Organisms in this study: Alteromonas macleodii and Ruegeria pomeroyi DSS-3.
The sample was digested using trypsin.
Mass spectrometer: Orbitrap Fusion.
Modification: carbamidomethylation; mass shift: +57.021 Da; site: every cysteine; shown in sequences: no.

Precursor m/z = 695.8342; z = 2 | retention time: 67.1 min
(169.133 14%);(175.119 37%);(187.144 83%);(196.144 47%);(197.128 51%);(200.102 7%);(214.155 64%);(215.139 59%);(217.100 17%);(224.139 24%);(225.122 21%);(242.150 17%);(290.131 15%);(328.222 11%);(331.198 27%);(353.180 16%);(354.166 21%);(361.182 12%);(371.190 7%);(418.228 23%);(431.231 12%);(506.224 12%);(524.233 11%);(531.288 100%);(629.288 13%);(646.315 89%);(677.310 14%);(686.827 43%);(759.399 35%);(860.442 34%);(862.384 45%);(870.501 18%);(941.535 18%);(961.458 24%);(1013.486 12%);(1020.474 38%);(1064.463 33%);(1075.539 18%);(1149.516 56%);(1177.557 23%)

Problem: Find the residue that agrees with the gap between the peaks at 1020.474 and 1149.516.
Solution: The gap comes to 129.042. The residue that fits is glutamate (E), residue mass 129.043.

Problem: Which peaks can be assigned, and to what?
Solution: 175.119 y1 +R; 361.182 y3 +GE; 531.288 y5 +GL; 646.315 y6 +N[Deamidated]; 759.399 y7 +I; 860.442 y8 +T; 1020.474 y9 +C; 1149.516 y10 +E; 242.150 b2 +QI; 371.190 b3 +E; 629.288 y6-NH3; 224.139 b2-H2O; 225.122 b2-NH3; 353.180 b3-H2O; 354.166 b3-NH3; 214.155 a2; 686.827 parent-H2O++; 187.144 int(TI-CO); 197.128 int(TI-H2O); 215.139 int(TI)

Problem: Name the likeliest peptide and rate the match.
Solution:
1) QIECTIN[Deamidated]GLGER: 99%

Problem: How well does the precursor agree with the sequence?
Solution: m/z calculated: 695.8352. Resulting error: -1.4 ppm.

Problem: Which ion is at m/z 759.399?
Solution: m/z 759.399 is y7: the last 7 residues (INGLGER), charge 1+.

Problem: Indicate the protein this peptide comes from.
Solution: 2-isopropylmalate synthase (leuA, Q5LWC0, Ruegeria pomeroyi), residues 228 to 239.